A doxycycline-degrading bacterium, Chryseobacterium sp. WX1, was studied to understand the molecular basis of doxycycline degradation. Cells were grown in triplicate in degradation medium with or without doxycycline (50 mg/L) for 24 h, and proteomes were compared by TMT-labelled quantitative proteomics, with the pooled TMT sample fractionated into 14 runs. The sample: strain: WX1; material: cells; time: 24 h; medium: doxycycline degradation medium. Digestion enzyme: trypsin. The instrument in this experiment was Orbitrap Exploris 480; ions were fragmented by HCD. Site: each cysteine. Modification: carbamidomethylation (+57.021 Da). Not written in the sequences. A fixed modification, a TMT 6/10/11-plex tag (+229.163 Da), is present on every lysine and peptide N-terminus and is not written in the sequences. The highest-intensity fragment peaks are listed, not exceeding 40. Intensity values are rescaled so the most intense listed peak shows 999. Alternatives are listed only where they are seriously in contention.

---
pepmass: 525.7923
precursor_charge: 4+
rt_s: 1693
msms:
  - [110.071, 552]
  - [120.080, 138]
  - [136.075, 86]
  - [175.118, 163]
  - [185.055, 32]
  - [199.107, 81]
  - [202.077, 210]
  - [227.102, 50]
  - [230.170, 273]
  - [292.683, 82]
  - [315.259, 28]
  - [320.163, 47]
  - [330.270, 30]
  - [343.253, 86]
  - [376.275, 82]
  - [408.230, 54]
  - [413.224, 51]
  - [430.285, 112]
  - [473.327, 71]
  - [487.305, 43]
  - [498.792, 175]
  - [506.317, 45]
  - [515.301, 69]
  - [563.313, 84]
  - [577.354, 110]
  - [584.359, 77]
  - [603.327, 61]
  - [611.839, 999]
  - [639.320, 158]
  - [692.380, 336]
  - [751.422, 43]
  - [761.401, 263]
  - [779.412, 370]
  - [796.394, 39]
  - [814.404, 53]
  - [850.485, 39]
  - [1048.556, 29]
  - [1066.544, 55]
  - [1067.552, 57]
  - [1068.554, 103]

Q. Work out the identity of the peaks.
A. 175.118 y1 +R; 413.224 y3 +TH; 639.320 y5 +PE; 320.163 y5++; 498.792 y6++ +K; 563.313 y7++ +E; 611.839 y8++ +P; 408.230 y8+++; 343.253 b1 +I; 430.285 b2 +S; 577.354 b3 +F; 692.380 b4 +D; 779.412 b5 +S; 603.327 y8-NH3++; 761.401 b5-H2O; 315.259 a1; 751.422 a5; 199.107 int PE-CO; 227.102 int PE; 487.305 int EK; 584.359 int PEK; 110.071 immonium H; 120.080 immonium F; 230.170 intact tag

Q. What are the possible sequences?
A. ISFDSVPEKPETHR (firm)

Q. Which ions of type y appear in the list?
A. y1, y3, y5, y6, y7 and y8.

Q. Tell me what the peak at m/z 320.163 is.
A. The ion y5++ accounts for m/z 320.163: the last 5 residues (PETHR), charge 2+.

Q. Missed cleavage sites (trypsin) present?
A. The peptide contains none.

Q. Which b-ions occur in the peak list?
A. b1, b2, b3, b4 and b5.